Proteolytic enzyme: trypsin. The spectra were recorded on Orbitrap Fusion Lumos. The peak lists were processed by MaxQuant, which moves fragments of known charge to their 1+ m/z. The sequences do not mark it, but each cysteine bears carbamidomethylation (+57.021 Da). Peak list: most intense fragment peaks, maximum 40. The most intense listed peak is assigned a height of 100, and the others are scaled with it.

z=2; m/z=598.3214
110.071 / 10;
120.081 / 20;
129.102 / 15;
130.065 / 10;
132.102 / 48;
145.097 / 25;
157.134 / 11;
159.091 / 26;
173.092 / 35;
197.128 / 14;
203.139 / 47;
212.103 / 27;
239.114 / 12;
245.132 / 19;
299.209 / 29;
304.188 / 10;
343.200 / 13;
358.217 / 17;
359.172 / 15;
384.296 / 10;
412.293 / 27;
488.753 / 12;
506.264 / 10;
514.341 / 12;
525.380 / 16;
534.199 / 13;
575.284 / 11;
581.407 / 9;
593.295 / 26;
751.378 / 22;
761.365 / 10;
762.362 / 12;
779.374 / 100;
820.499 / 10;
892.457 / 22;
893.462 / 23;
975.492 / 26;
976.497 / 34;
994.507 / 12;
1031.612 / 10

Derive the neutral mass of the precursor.
Subtract 1.00728 from the m/z and multiply the result by 2: 1194.628 Da.

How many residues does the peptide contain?
A total of 10 residues.

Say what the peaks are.
132.102: y1
145.097: internal-TA-CO
159.091: Imm-W
173.092: internal-TA
203.139: y2
304.188: y3
343.200: b3
506.264: b4
575.284: b5-H2O
593.295: b5
751.378: a6
761.365: b6-H2O
779.374: b6
892.457: b7
893.462: b7 isotope
975.492: b8-H2O

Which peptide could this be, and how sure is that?
KVDYSWLTAL 99%

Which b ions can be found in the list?
b3, b4, b5, b6 and b7.

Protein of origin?
WD repeat-containing protein 75 (Wdr75, Q3U821), residues 821 to 830.

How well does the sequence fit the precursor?
The deviation from the calculated m/z of 598.3215 is -0.2 ppm.

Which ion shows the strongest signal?
m/z 779.374 is assigned as b6, that is, the first 6 residues (KVDYSW), charge 1+.